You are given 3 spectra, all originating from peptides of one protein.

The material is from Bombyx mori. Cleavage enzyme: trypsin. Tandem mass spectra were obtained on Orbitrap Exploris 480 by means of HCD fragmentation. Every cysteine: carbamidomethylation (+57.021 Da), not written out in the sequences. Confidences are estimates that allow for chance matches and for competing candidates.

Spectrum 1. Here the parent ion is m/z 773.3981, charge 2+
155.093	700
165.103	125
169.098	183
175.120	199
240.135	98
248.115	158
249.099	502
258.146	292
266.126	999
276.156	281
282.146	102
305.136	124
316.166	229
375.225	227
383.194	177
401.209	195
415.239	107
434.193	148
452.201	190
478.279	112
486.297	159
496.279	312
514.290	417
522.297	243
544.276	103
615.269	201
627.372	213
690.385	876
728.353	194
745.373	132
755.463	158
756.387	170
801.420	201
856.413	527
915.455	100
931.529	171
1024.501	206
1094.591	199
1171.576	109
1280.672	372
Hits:
1. HQWYLQPAFVEK (confidence 0.99)
Annotation: 169.098 [int PA]; 248.115 [b(2)-H2O]; 249.099 [b(2)-NH3]; 258.146 [y(2)-H2O]; 266.126 [b(2)]; 276.156 [y(2)]; 316.166 [int PAF]; 375.225 [y(3)]; 401.209 [y(7)-NH3 2+]; 434.193 [b(3)-H2O]; 452.201 [b(3)]; 522.297 [y(4)]; 544.276 [int PAFVE]; 615.269 [b(4)]; 690.385 [y(6)]; 728.353 [b(5)]; 801.420 [y(7)-NH3]; 856.413 [b(6)]; 931.529 [y(8)]; 1024.501 [b(8)]; 1094.591 [y(9)]; 1171.576 [b(9)]; 1280.672 [y(10)]

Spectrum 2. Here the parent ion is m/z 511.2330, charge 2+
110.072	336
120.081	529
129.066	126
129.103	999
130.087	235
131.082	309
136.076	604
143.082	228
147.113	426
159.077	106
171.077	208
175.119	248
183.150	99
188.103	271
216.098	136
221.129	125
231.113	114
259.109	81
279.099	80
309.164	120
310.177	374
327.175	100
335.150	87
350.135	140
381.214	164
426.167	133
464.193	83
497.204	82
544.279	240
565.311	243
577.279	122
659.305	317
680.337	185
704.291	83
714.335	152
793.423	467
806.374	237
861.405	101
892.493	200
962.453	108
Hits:
1. NTFDYAYK (confidence 0.90)
Annotation: 120.081 [imm F]; 129.103 [y(1)-H2O]; 130.087 [y(1)-NH3]; 136.076 [imm Y]; 147.113 [y(1)]; 188.103 [a(2)]; 216.098 [b(2)]; 310.177 [y(2)]; 350.135 [int DYA]; 381.214 [y(3)]; 426.167 [int FDY]; 497.204 [int FDYA]; 544.279 [y(4)]; 659.305 [y(5)]; 806.374 [y(6)]

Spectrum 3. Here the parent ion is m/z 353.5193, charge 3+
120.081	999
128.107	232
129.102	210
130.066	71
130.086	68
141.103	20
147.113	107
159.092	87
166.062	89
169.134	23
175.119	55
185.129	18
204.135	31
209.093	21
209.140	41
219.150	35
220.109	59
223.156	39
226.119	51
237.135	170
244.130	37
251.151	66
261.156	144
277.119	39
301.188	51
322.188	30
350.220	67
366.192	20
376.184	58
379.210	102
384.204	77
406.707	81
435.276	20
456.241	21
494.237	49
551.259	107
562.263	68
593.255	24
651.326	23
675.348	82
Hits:
1. FVHLWDNK (confidence 0.99)
Annotation: 120.081 [imm F]; 129.102 [y(1)-H2O]; 130.086 [y(1)-NH3]; 147.113 [y(1)]; 159.092 [imm W]; 209.140 [int VH-CO]; 219.150 [a(2)]; 223.156 [int HL-CO]; 237.135 [int VH]; 244.130 [y(2)-NH3]; 251.151 [int HL]; 261.156 [y(2)]; 350.220 [int VHL]; 366.192 [b(3)-H2O]; 376.184 [y(3)]; 384.204 [b(3)]; 406.707 [y(6) 2+]; 456.241 [y(7) 2+]; 562.263 [y(4)]; 675.348 [y(5)]

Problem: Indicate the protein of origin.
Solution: Microvitellogenin-like (A0A8R2R0U4).

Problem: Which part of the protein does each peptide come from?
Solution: NTFDYAYK (79-86), FVHLWDNK (154-161), HQWYLQPAFVEK (201-212).

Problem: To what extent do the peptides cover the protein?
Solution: 11%, that is 28 of 262 residues.